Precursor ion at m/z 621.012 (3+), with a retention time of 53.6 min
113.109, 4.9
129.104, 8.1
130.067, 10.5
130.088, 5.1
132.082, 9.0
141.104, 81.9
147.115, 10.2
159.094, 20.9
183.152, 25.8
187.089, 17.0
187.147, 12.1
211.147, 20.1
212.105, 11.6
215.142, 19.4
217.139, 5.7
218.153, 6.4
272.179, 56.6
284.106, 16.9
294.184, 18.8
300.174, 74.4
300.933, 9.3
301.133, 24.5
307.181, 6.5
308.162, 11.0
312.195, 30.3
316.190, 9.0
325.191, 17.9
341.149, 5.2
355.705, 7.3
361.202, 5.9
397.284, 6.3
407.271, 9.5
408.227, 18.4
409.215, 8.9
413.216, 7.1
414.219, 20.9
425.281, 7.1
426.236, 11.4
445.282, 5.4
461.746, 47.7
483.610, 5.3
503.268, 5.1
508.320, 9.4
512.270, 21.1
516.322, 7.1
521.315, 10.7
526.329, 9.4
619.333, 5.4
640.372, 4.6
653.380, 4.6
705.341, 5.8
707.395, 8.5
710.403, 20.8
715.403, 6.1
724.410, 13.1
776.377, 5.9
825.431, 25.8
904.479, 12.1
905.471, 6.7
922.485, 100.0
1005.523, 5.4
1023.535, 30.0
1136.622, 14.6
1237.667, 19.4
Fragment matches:
147.115 y1
218.153 y2
445.282 y4
516.322 y5
653.380 y6
710.403 y7
355.705 y7^2+
825.431 y8
413.216 y8^2+
922.485 y9
461.746 y9^2+
1023.535 y10
512.270 y10^2+
1136.622 y11
1237.667 y12
619.333 y12^2+
724.410 y14^2+
300.174 b2
414.219 b3
129.104 y1-H2O
130.088 y1-NH3
1005.523 y10-H2O
503.268 y10-H2O^2+
715.403 y14-H2O^2+
707.395 b6-H2O
272.179 a2
183.152 PL-CO internal
187.147 LT-CO internal
211.147 PL internal
212.105 NP internal
215.142 LT internal
294.184 PLT-H2O internal
301.133 WN internal
312.195 PLT internal
316.190 TIT internal
325.191 NPL internal
425.281 PLTI internal
426.236 NPLT internal
526.329 PLTIT internal
159.094 imm W
Likeliest peptide: IWNPLTITPN[Deamidated]GHANLAK (high, 99%)
Modifications: deamidation on N10
Calculated monoisotopic mass: 1859.9894 Da
Share of listed intensity explained: 73%
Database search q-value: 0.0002
Species: Leuconostoc gasicomitatum

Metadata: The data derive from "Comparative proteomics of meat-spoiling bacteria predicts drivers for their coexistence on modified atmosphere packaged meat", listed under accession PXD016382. Sample details: material: bacterial cells; medium: meat simulation medium; time: exponential growth phase. Cleavage enzyme: trypsin. Spectra were recorded on Q Exactive HF-X using HCD fragmentation.